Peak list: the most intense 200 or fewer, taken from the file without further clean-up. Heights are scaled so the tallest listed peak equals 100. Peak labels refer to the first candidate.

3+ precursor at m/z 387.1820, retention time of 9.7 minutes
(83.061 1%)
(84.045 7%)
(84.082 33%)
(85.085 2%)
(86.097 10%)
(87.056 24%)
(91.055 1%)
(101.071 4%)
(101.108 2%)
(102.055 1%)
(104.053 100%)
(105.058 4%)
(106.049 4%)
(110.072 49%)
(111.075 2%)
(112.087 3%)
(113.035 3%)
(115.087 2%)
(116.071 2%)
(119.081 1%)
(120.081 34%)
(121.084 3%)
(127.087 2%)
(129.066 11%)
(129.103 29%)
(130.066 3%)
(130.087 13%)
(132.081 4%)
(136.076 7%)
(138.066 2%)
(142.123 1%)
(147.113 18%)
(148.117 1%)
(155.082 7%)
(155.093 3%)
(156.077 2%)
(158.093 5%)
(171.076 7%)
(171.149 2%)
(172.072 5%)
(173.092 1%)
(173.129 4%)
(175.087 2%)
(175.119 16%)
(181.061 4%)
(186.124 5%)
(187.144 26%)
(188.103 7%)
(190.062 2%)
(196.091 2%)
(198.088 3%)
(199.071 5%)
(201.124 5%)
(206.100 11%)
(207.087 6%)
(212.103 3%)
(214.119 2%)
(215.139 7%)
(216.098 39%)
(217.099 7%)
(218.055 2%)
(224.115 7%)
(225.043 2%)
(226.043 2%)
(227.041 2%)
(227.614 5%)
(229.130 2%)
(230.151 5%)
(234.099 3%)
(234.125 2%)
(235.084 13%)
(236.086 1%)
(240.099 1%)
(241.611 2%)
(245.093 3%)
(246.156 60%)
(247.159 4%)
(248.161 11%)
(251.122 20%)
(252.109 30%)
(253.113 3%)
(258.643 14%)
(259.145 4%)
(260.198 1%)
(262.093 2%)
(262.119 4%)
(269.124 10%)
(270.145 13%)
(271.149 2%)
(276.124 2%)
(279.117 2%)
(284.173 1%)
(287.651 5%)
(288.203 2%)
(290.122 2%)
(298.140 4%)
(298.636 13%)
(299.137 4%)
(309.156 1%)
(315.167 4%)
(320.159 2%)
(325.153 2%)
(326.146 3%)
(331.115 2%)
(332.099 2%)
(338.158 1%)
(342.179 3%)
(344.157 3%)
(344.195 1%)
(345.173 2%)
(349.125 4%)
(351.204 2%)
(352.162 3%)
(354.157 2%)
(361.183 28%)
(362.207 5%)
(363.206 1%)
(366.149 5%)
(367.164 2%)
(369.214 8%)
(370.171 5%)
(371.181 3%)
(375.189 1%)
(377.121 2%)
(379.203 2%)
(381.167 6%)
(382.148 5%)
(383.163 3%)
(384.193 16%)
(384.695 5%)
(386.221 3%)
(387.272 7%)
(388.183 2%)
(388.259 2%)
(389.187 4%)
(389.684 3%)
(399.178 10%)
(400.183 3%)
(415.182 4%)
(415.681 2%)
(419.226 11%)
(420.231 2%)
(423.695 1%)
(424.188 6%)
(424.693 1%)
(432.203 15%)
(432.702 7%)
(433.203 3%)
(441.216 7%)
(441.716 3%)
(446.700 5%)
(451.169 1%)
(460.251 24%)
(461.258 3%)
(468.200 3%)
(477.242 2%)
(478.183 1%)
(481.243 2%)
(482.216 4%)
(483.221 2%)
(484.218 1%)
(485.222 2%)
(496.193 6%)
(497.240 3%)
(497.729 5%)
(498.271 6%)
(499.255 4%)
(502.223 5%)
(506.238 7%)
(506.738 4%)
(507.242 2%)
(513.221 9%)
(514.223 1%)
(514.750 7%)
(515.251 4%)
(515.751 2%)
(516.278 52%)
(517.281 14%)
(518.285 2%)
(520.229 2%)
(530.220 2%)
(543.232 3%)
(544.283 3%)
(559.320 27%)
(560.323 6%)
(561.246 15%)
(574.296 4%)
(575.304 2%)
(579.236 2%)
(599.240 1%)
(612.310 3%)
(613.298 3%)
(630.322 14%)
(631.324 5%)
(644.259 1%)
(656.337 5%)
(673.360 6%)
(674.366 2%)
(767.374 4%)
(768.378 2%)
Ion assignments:
imm. K-17: 84.082
imm. K-17+i: 85.085
imm. N: 87.056
imm. K: 101.108
imm. M: 104.053
imm. M+i: 105.058
imm. H: 110.072
imm. H+i: 111.075
y2-17^2: 116.071
imm. F: 120.081
imm. F+i: 121.084
y1-18: 129.103
y1-17: 130.087
y1: 147.113
y1+i: 148.117
y3-17^2: 173.092
y2-18: 230.151
y2: 248.161
a2: 251.122
y5^2: 258.643
y5^2+i: 259.145
int. NPG: 269.124
b2: 279.117
y3-18: 344.195
y3: 362.207
int. PGNT: 370.171
y7-18^2: 375.189
y7^2: 384.193
y7^2+i: 384.695
int. FNH: 399.178
int. FNH+i: 400.183
y4: 419.226
y4+i: 420.231
y8^2: 441.216
y8^2+i: 441.716
y5-18: 498.271
y5-17: 499.255
a4: 502.223
y9-17^2: 506.238
y9-17^2+i: 506.738
y9-17^2+2i: 507.242
int. FNHN: 513.221
int. FNHN+i: 514.223
y9^2: 514.750
y9^2+i: 515.251
y9^2+2i: 515.751
y5: 516.278
y5+i: 517.281
y5+2i: 518.285
b4: 530.220
y6-18: 612.310
y6-17: 613.298
y6: 630.322
y6+i: 631.324
b5: 644.259
y7: 767.374
y7+i: 768.378
Putative peptide: MFNHNPGNTK [99%]
Formula: C49H74N16O15S | Precursor mass error: +0.1 ppm | Backbone bonds with an ion: 9 of 9 | Measured neutral mass: 1158.524 Da | Order not fixed by the main ion series: none

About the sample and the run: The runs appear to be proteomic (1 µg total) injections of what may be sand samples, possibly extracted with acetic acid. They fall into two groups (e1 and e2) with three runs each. Proteolysis: trypsin. The fragmentation method was HCD.